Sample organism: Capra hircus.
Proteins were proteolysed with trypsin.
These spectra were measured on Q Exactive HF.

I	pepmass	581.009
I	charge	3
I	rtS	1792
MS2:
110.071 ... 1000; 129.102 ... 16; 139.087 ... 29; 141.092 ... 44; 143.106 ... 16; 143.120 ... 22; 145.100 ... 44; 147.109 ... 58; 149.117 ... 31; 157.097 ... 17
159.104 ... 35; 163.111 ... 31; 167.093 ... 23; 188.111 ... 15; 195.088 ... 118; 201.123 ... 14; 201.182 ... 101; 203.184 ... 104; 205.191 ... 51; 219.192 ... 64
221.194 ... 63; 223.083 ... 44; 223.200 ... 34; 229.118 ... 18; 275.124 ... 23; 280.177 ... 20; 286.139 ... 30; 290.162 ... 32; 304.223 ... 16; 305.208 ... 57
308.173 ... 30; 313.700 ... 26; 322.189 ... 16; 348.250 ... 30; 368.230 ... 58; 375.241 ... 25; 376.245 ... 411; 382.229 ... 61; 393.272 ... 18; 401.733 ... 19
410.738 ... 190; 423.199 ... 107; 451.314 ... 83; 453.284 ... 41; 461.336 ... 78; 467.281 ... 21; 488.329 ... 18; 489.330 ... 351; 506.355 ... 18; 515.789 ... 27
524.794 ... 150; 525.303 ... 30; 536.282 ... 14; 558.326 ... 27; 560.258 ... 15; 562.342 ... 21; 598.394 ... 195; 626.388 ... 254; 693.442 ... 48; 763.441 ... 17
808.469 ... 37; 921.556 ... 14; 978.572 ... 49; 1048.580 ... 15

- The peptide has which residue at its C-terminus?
  Lysine, i.e. K.

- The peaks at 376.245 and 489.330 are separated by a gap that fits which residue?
  The interval measures 113.085 and matches leucine or isoleucine (L/I), residue mass 113.084.

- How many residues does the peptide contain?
  A total of 10 residues.

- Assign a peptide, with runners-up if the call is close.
  (itraq8)-ALHHGIDLEK(itraq8) 0.99

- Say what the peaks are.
  y1 451.314, y3 693.442, y4 808.469, y5 921.556, y6 978.572, y7++ 558.326, b1 376.245, b2 489.330, b3 626.388, b3++ 313.700, b4 763.441, b4++ 382.229, b5++ 410.738, b6++ 467.281, b7 1048.580, b7++ 524.794, y2-H2O 562.342, b5-H2O++ 401.733, b7-H2O++ 515.789, a1 348.250, a2 461.336, a3 598.394, HG-CO internal 167.093, HG internal 195.088, ID-CO internal 201.123, ID internal 229.118, HH internal 275.124, GID internal 286.139, HGI internal 308.173, HGID internal 423.199, imm. H 110.071

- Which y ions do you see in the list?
  y1, y3, y4, y5, y6 and y7.

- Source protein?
  Aspartate--tRNA ligase, cytoplasmic (DARS1, A0A452E6J2), residues 442 to 451 (shared; other genes: 1).

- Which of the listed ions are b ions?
  b1, b2, b3, b4, b5, b6 and b7.

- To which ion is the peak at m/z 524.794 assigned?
  Identity of m/z 524.794: b7++ - the first 7 residues (ALHHGID), charge 2+.